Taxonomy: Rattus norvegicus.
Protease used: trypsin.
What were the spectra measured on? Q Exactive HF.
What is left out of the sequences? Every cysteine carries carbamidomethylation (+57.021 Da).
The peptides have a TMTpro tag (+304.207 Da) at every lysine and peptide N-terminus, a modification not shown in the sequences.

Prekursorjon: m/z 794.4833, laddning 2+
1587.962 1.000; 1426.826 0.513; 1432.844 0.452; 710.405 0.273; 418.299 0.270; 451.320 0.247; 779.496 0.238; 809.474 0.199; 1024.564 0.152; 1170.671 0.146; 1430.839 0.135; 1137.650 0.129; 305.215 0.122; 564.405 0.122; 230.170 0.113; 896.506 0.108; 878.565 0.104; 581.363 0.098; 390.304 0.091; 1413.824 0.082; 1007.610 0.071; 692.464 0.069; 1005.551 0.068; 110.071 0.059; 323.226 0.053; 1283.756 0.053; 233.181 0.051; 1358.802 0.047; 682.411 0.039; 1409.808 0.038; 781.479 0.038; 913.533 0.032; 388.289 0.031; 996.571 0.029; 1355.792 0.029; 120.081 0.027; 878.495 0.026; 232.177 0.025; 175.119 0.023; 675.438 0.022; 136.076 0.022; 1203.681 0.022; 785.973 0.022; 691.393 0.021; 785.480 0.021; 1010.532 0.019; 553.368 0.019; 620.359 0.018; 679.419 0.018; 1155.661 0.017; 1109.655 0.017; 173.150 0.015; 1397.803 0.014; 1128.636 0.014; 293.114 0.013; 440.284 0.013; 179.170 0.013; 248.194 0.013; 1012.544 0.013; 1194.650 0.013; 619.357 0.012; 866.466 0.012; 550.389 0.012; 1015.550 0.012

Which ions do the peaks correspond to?
136.076: immonium Y, 293.114: internal YE, 305.215: whole tag, 390.304: a1, 418.299: b1, 451.320: y1, 553.368: a2, 564.405: y2, 581.363: b2, 675.438: y3-NH3, 682.411: a3, 692.464: y3, 710.405: b3, 779.496: y4, 781.479: a4, 785.480: precursor-H2O 2+, 785.973: precursor-NH3 2+, 809.474: b4, 878.495: b5-H2O, 878.565: y5, 896.506: b5, 996.571: a6, 1007.610: y6, 1024.564: b6, 1109.655: a7, 1137.650: b7, 1170.671: y7, 1587.962: precursor

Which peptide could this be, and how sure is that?
LYEVSQLK
Match probability: 99%

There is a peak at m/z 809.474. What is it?
m/z: 809.474 | Ion: b4 | Description: the first 4 residues (LYEV), charge 1+